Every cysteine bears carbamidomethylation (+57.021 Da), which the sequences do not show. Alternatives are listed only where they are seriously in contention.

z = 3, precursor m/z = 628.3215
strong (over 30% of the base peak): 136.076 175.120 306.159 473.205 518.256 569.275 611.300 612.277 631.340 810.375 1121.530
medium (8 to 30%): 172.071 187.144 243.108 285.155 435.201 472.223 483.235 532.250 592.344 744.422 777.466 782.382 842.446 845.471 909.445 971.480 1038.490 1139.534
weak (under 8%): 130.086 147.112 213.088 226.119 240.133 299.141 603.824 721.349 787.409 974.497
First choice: YYRPTEVETLLGNAEK
Certainty: 99%
Modified residues: none; Calculated monoisotopic mass: 1881.9472 Da; Precursor mass error: -2.4 ppm; Matched intensity: 54%; Cleavages seen: 8 of 15; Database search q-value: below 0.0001; Protein's organism: Caenorhabditis elegans
Assignments:
130.086: y1-NH3
136.076: Y immonium
147.112: y1
172.071: int(GN)
243.108: int(GNA)
285.155: int(LGN)
299.141: a2
483.235: b3
518.256: y5
631.340: y6
744.422: y7
782.382: a6
810.375: b6
845.471: y8
909.445: b7
1038.490: b8
1121.530: b9-H2O
1139.534: b9

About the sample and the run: The sample analysed here came from Caenorhabditis elegans. Experimental condition: material: whole animals, neuronal proteins labelled by TurboID; genotype: pan-neuronal pkc-1(A160E) gain of function; pan-neuronal TurboID; time: young adult; extract: streptavidin-enriched proteins, total peptides. For digestion, trypsin was used. Tandem mass spectra were obtained on Q Exactive HF by means of HCD fragmentation.